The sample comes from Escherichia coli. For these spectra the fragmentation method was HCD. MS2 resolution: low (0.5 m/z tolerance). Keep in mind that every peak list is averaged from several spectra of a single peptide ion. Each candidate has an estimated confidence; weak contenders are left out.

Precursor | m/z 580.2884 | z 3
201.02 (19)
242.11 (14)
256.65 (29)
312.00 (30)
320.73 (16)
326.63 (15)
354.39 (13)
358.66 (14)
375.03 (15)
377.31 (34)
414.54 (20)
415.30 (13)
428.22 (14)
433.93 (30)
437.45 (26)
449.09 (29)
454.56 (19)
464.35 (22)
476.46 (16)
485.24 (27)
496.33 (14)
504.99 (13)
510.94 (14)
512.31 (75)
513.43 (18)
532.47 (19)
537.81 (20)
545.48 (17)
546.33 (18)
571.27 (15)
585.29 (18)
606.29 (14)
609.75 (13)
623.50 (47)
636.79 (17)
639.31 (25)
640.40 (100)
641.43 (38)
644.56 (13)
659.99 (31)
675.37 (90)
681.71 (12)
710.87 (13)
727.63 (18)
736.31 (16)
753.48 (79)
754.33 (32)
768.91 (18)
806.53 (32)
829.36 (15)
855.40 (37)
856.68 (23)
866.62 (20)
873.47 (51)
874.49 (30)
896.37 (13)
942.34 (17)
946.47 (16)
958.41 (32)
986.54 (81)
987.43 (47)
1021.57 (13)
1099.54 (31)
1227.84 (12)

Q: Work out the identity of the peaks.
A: y4 512.31, y5 +Q 640.40, y5++ 320.73, y6 +I 753.48, y6++ 377.31, y7 +L 866.62, y7++ 433.93, b4 546.33, b5 +E 675.37, b7 +PT 873.47, b7++ 437.45, b8 +L 986.54, b9 +I 1099.54, y12-H2O++ 727.63, b7-H2O 855.40, b7-H2O++ 428.22, y4 iso1 513.43, y5 iso1 641.43, y6 iso1 754.33, b7 iso1 874.49, b8 iso1 987.43

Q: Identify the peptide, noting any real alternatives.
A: Q[-17.0265]RYDEPTLIQHAER - very strong, 99%

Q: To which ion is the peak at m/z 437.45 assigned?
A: The ion at m/z 437.45 is b7++, corresponding to the first 7 residues (QRYDEPT), charge 2+.